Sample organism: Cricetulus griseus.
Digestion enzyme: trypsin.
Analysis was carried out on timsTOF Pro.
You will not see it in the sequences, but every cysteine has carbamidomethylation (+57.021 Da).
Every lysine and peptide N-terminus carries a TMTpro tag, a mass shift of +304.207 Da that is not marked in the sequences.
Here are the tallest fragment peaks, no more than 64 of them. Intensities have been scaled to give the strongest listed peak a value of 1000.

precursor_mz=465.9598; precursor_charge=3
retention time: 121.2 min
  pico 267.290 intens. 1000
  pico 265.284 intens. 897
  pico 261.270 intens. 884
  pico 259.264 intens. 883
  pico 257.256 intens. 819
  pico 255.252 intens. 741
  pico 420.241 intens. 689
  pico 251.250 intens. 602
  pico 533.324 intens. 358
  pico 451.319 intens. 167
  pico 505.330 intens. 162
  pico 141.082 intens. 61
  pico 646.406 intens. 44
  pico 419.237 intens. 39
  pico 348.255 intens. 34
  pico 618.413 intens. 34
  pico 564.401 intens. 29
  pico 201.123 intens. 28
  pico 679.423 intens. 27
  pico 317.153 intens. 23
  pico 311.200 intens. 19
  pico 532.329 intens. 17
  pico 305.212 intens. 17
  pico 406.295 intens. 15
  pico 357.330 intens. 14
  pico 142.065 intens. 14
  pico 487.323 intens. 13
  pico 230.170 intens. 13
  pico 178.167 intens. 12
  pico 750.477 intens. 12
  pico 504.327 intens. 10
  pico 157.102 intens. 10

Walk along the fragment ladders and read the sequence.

The precursor, m/z 465.9598 with charge state 3+, has neutral mass 1394.858 Da.

y ions: C-terminus first, starting mass water plus a proton (19.018):
y1 451.319: +432.301 = K(+304.21)
y2 564.401: +113.082 = L/I
y3 679.423: +115.022 = D
y4 750.477: +71.054 = A
Delta (MH+ - last y): 645.39 = a gap that this step does not resolve

b ions in order from the N-terminus, measured from a proton (1.007):
b1 420.241: +419.234 = D with the terminal +304.21
b2 533.324: +113.083 = L/I
b3 646.406: +113.082 = L/I

Matched to DLIADLK, 1394.863 Da calc. The ladders do not distinguish L from I.

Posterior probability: 0.99
Ions assigned: intact tag (305.21), b1 (420.24), y1 (451.32), a2 (505.33), b2 (533.32), y2 (564.40), a3 (618.41), b3 (646.41), y3 (679.42), y4 (750.48)